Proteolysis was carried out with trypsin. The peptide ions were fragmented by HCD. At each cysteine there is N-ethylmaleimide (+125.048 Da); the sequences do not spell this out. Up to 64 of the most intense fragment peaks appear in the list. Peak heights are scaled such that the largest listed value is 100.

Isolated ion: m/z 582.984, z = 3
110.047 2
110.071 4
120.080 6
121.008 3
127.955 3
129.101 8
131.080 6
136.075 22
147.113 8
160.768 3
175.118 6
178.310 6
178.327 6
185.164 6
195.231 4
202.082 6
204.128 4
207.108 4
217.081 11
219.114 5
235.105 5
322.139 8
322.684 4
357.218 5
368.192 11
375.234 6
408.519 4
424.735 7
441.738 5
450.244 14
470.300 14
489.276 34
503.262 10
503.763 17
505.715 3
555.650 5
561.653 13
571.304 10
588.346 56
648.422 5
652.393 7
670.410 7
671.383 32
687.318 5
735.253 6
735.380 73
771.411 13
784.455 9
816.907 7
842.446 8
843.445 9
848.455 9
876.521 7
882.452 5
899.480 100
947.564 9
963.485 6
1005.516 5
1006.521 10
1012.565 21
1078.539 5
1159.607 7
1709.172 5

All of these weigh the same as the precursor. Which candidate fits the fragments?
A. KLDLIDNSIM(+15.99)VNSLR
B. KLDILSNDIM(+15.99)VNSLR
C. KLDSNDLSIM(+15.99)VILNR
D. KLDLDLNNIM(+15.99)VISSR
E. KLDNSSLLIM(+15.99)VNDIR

B. A count of matched b and y ions gives 14 for A, 16 for B, 2 for C, 3 for D and 2 for E.

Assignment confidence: 0.99
Peak identities:
- y1, 175.118
- internal SN, 202.082
- y6^2, 368.192
- y3, 375.234
- y7^2, 424.735
- b8^2, 450.244
- b4, 470.300
- y4, 489.276
- precursor-CH4SO^3, 561.653
- b10-H2O^2, 571.304
- y5, 588.346
- b6, 670.410
- y6-CH4SO, 671.383
- y6, 735.380
- b7, 784.455
- y7, 848.455
- b8-NH3, 882.452
- b8, 899.480
- y8, 963.485
- b9, 1012.565
- b10, 1159.607